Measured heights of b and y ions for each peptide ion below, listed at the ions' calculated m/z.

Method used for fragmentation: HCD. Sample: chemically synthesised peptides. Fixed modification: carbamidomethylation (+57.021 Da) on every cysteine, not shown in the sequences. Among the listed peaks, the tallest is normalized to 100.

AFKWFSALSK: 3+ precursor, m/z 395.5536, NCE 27
[147.113] 30 y1
[174.118] 5 y3^2
[219.113] 16 b2
[234.145] 100 y2
[253.153] 7 y5^2
[326.687] 68 y6^2
[347.229] 67 y3
[384.197] 2 b6^2
[418.266] 62 y4
[476.258] 1 b8^2
[483.774] 59 y8^2
[505.298] 92 y5
[533.287] 18 b4
[557.308] 21 y9^2
[652.366] 51 y6
[680.355] 13 b5
[767.388] 7 b6
[838.446] 95 y7
[966.541] 1 y8

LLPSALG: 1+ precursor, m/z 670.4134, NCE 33
[189.123] 7 y2
[227.175] 8 b2
[260.160] 8 y3
[324.228] 1 b3
[347.193] 5 y4
[444.245] 100 y5
[482.297] 15 b5
[557.329] 3 y6
[595.381] 3 b6

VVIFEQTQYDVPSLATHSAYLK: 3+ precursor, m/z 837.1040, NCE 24
[147.113] 5 y1
[199.144] 100 b2
[260.197] 5 y2
[312.228] 49 b3
[423.260] 4 y3
[445.740] 1 y8^2
[459.297] 11 b4
[494.297] 2 y4
[502.282] 1 y9^2
[581.329] 5 y5
[588.339] 11 b5
[594.325] 51 y11^2
[643.859] 14 y12^2
[701.372] 10 y13^2
[716.398] 8 b6
[718.388] 5 y6
[782.904] 26 y14^2
[817.445] 6 b7
[819.436] 9 y7
[846.933] 19 y15^2
[890.473] 11 y8
[897.457] 43 y16^2
[945.504] 5 b8
[961.486] 31 y17^2
[1003.557] 2 y9
[1008.507] 4 b18^2
[1026.008] 52 y18^2
[1090.589] 5 y10
[1099.542] 80 y19^2
[1108.567] 2 b9
[1156.084] 51 y20^2
[1187.642] 55 y11
[1205.618] 2 y21^2
[1223.594] 6 b10
[1286.710] 8 y12
[1322.663] 2 b11
[1401.737] 5 y13
[1564.801] 6 y14

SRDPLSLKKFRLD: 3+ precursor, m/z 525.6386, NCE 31
[134.045] 2 y1
[328.672] 6 b6^2
[339.700] 16 y5^2
[359.167] 60 b3
[403.230] 6 y3
[403.748] 29 y6^2
[449.261] 4 b8^2
[456.220] 8 b4
[460.290] 13 y7^2
[503.806] 12 y8^2
[513.309] 20 b9^2
[550.298] 52 y4
[569.304] 18 b5
[608.874] 69 y10^2
[656.336] 39 b6
[666.388] 11 y11^2
[678.393] 100 y5
[769.420] 55 b7
[806.488] 36 y6
[897.515] 18 b8
[919.572] 4 y7
[1006.604] 7 y8

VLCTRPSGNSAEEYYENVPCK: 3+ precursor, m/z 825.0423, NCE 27
[147.113] 4 y1
[213.160] 12 b2
[307.143] 7 y2
[373.190] 5 b3
[404.196] 100 y3
[455.210] 3 y7^2
[474.238] 1 b4
[493.248] 2 b9^2
[503.265] 8 y4
[536.764] 9 b10^2
[572.282] 6 b11^2
[617.308] 12 y5
[630.339] 13 b5
[636.804] 12 b12^2
[701.325] 19 b13^2
[746.350] 20 y6
[782.857] 9 b14^2
[814.424] 3 b7
[864.388] 4 b15^2
[871.445] 1 b8
[909.413] 34 y7
[922.394] 2 y16^2
[928.910] 4 b16^2
[985.488] 5 b9
[985.931] 5 b17^2
[1000.444] 2 y17^2
[1035.465] 13 b18^2
[1050.968] 6 y18^2
[1072.477] 23 y8
[1130.984] 21 y19^2
[1143.557] 9 b11
[1187.526] 3 y20^2
[1201.519] 12 y9
[1272.600] 7 b12
[1330.562] 8 y10
[1401.643] 11 b13
[1564.706] 4 b14

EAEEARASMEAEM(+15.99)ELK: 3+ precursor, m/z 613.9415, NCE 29
[147.113] 21 y1
[201.087] 22 b2
[260.197] 14 y2
[330.130] 5 b3
[368.681] 11 y6^2
[389.239] 5 y3
[536.275] 21 y4
[655.808] 29 y11^2
[665.317] 41 y5
[691.326] 89 y12^2
[736.355] 85 y6
[755.847] 85 y13^2
[820.369] 100 y14^2
[844.380] 6 b8
[855.887] 25 y15^2
[865.397] 56 y7
[996.438] 18 y8

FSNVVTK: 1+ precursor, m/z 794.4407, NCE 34
[147.113] 13 y1
[235.108] 9 b2
[248.160] 35 y2
[347.229] 49 y3
[349.151] 100 b3
[446.297] 12 y4
[448.219] 93 b4
[547.287] 18 b5
[560.340] 9 y5
[647.372] 7 y6
[648.335] 5 b6

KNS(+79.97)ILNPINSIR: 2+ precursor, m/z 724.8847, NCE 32
[175.119] 12 y1
[243.145] 30 b2
[288.203] 3 y2
[350.211] 1 y6^2
[375.235] 7 y3
[407.233] 3 y7^2
[410.144] 3 b3
[489.278] 12 y4
[602.362] 3 y5
[636.312] 5 b5
[699.415] 100 y6
[750.355] 11 b6
[813.458] 60 y7
[926.542] 58 y8
[960.491] 2 b8
[1039.626] 30 y9
[1206.624] 6 y10
[1320.667] 3 y11

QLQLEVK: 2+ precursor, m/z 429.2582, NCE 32
[147.113] 77 y1
[242.150] 27 b2
[246.181] 100 y2
[308.687] 1 y5^2
[370.208] 5 b3
[375.224] 27 y3
[488.308] 59 y4
[616.366] 43 y5
[711.404] 2 b6
[729.451] 11 y6

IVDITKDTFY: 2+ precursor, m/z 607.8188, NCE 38
[182.081] 100 y1
[213.160] 82 b2
[328.187] 90 b3
[329.150] 20 y2
[673.319] 47 y5
[774.367] 40 y6
[785.440] 14 b7
[886.488] 8 b8
[887.451] 8 y7
[1002.478] 28 y8
[1101.546] 10 y9